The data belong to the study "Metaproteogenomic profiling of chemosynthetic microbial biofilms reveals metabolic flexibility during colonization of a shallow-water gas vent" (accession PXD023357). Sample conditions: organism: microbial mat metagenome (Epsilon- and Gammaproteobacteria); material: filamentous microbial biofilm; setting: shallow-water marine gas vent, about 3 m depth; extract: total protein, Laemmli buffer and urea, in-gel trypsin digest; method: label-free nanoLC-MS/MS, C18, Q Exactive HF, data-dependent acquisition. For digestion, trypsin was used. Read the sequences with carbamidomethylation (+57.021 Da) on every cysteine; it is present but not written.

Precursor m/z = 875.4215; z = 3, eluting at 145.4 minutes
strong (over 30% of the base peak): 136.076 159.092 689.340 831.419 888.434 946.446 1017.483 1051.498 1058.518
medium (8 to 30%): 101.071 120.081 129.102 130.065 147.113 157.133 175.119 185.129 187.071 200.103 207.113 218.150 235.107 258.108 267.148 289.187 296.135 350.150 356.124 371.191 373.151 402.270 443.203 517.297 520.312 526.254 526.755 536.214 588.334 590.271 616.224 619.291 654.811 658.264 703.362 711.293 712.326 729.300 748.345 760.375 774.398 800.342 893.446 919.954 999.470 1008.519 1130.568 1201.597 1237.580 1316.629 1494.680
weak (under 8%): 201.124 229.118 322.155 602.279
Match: ASHFFVAQYWADALAKGDNAELAE
Probability: 0.99
Molecular formula: C120H170N30O37
Bonds covered: 13 of 23
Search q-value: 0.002
Order not fixed by the main ion series: A1-H3, K16-E24
Annotated peaks:
m/z 946.446: y9+
m/z 1017.483: y10+
m/z 1130.568: y11+
m/z 1201.597: y12+
m/z 1316.629: y13+
m/z 296.135: b3+
m/z 443.203: b4+
m/z 590.271: b5+
m/z 689.340: b6+
m/z 760.375: b7+
m/z 888.434: b8+
m/z 1051.498: b9+
m/z 526.254: b9++
m/z 1237.580: b10+
m/z 619.291: b10++
m/z 654.811: b11++
m/z 712.326: b12++
m/z 1494.680: b13+
m/z 800.342: y8-H2O+
m/z 999.470: y10-H2O+
m/z 157.133: AL-CO internal
m/z 185.129: AL internal
m/z 187.071: AD internal
m/z 200.103: AQ internal
m/z 258.108: ADA internal
m/z 322.155: YW-CO internal
m/z 350.150: YW internal
m/z 371.191: ADAL internal
m/z 373.151: WAD internal
m/z 536.214: YWAD internal
m/z 101.071: immonium Q
m/z 120.081: immonium F
m/z 136.076: immonium Y
m/z 159.092: immonium W
m/z 526.755: b9++ isotope